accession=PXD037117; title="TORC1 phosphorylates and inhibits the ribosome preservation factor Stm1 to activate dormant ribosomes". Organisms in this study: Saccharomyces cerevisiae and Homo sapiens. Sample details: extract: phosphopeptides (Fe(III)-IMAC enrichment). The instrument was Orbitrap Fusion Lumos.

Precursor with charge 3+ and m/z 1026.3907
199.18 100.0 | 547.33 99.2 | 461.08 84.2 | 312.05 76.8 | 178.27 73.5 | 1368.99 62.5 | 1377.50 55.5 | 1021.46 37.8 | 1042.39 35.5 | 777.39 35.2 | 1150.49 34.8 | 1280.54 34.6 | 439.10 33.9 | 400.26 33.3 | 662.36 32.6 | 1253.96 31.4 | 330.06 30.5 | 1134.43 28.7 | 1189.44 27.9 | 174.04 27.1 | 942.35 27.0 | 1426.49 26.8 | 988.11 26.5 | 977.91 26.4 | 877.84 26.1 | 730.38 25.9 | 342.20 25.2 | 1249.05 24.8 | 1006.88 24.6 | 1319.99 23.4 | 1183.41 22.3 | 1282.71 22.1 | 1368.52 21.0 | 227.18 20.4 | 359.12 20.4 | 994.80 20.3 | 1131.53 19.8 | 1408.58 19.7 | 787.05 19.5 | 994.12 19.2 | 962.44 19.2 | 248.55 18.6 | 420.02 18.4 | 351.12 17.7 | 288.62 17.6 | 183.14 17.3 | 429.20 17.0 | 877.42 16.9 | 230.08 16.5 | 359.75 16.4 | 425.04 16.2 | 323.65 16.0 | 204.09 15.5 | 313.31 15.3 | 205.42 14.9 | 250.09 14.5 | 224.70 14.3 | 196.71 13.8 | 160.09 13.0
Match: unidentified